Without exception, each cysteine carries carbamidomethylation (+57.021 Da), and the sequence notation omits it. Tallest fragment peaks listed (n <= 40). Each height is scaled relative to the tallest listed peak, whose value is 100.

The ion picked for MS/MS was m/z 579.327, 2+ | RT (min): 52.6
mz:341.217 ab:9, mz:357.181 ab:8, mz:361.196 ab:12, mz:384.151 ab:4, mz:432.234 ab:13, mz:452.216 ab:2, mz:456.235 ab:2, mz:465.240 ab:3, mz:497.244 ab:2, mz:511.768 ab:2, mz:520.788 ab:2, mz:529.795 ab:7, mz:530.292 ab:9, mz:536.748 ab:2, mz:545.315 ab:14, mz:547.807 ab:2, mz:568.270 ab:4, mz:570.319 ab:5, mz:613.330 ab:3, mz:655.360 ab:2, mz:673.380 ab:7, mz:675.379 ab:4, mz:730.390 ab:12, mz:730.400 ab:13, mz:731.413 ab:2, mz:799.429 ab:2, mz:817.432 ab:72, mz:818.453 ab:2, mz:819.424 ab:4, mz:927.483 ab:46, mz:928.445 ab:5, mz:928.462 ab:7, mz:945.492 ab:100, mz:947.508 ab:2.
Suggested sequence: VIQSGQLAWR
ID confidence: confident
Next best: none
Share of listed intensity explained: 83% | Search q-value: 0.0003 | Measured neutral mass: 1156.639 Da | Order taken from the database: W9-R10
Interpreted peaks: 361.196 = y2; 432.234 = y3; 545.315 = y4; 673.380 = y5; 730.400 = y6; 817.432 = y7; 945.492 = y8; 529.795 = y9^2+; 341.217 = b3; 613.330 = b6; 799.429 = y7-18; 927.483 = y8-18; 928.462 = y8-17; 520.788 = y9-18^2+; 570.319 = prec-18^2+; 530.292 = y9^2+ M+1

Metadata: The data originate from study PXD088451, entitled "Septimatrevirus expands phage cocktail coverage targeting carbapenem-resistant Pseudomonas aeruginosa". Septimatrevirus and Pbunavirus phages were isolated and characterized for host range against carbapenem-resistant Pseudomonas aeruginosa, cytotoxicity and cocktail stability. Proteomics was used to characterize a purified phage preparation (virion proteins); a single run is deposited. The peptides result from digestion with trypsin. The experiment used timsTOF HT as its mass spectrometer.